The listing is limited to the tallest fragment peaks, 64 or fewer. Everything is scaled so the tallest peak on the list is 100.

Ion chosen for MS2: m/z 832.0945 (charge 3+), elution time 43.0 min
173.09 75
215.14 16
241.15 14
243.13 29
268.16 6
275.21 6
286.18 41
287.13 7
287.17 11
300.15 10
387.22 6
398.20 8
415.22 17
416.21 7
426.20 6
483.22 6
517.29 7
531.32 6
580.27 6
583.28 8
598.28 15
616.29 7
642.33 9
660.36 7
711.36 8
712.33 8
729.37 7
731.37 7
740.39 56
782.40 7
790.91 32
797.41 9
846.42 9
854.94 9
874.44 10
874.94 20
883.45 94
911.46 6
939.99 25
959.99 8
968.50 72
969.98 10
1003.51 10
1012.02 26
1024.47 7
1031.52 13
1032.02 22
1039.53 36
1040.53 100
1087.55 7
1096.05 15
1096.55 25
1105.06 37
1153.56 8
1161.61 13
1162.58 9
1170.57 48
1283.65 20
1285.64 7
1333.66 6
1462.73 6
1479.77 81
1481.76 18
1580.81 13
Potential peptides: {"TALEGSGLGQTPVIMAGNHEQQKK": "99%"}
Calculated monoisotopic mass: 2493.2646 Da; Precursor mass error: -1.2 ppm; Share of listed intensity explained: 80%; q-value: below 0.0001; Protein's organism: Nasonia vitripennis; Measured neutral mass: 2493.262 Da
Annotated peaks: 275.21 -> y2; 531.32 -> y4; 660.36 -> y5; 911.46 -> y7; 1039.53 -> y9; 1170.57 -> y10; 1283.65 -> y11; 642.33 -> y11²⁺; 1479.77 -> y13; 740.39 -> y13²⁺; 1580.81 -> y14; 790.91 -> y14²⁺; 854.94 -> y15²⁺; 883.45 -> y16²⁺; 939.99 -> y17²⁺; 1012.02 -> y19²⁺; 1040.53 -> y20²⁺; 1105.06 -> y21²⁺; 173.09 -> b2; 286.18 -> b3; 415.22 -> b4; 616.29 -> b7; 729.37 -> b8; 1462.73 -> y13-NH3; 782.40 -> y14-NH3²⁺; 846.42 -> y15-NH3²⁺; 874.44 -> y16-H2O²⁺; 874.94 -> y16-NH3²⁺; 959.99 -> y18-NH3²⁺; 1003.51 -> y19-NH3²⁺; 1031.52 -> y20-H2O²⁺; 1032.02 -> y20-NH3²⁺; 1096.05 -> y21-H2O²⁺; 1096.55 -> y21-NH3²⁺; 268.16 -> b3-H2O; 598.28 -> b7-H2O; 711.36 -> b8-H2O; 387.22 -> a4; 215.14 -> internal-LE-CO; 243.13 -> internal-LE; 287.13 -> internal-GQT; 300.15 -> internal-LEG

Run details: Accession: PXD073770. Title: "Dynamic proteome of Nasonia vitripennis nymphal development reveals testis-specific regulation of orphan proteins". The sample derives from Nasonia vitripennis. Digest: trypsin. MS instrument: Q Exactive HF.